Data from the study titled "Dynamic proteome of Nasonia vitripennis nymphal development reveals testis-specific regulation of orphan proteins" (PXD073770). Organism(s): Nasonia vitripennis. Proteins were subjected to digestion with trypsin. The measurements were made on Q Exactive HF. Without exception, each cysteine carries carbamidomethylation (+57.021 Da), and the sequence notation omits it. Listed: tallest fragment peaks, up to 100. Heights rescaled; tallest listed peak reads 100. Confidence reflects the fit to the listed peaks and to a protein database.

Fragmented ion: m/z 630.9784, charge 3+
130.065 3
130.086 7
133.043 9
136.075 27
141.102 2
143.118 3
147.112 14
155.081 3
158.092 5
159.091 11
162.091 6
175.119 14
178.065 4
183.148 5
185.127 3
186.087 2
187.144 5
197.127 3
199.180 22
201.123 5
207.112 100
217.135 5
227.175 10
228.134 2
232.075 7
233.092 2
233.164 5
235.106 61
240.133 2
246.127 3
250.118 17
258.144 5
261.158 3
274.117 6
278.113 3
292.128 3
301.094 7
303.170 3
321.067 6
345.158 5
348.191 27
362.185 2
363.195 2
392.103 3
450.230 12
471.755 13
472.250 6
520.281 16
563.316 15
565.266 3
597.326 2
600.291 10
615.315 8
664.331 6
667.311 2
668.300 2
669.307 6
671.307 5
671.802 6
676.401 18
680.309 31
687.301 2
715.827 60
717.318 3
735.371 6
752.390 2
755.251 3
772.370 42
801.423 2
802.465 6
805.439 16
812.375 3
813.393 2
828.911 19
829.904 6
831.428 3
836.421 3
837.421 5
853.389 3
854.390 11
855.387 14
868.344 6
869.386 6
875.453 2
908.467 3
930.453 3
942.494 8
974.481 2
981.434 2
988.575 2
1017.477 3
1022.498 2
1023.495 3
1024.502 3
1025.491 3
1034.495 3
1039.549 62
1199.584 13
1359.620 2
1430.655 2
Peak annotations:
y1 +R 175.119
y3 +ST 363.195
y4 +S 450.230
y5 +L 563.316
y6 +I 676.401
y7 +E 805.439
y8 +H 942.494
y8²⁺ 471.755
y9 +P 1039.549
y9²⁺ 520.281
y10 +C 1199.584
y10²⁺ 600.291
y11 +C 1359.620
y11²⁺ 680.309
y12 +A 1430.655
y12²⁺ 715.827
y13²⁺ +L 772.370
y14²⁺ +L 828.911
b2 +SF 235.106
b3 +L 348.191
y1-NH3 158.092
y11-H2O²⁺ 671.307
y11-NH3²⁺ 671.802
a2 207.112
LA internal 185.127
LL-CO internal 199.180
LS internal 201.123
LL internal 227.175
AC internal 232.075
FL-CO internal 233.164
FL internal 261.158
CC internal 321.067
LAC internal 345.158
ACC internal 392.103
immonium C(cam) 133.043
Candidate: SFLLACCPHEILSSTR
Estimated probability: 99%
Alternatives: -
Modifications: only the fixed ones | Elemental formula: C81H131N23O25S2 | Calculated monoisotopic mass: 1889.9128 Da | Precursor error: +0.3 ppm | Intensity explained: 67% | Backbone bonds with an ion: 13 of 15 | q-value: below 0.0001 | Source protein: RNA-binding protein Luc7-like 2 (A0A7M7G6N2) | Residues: 38-53 | Organism: Nasonia vitripennis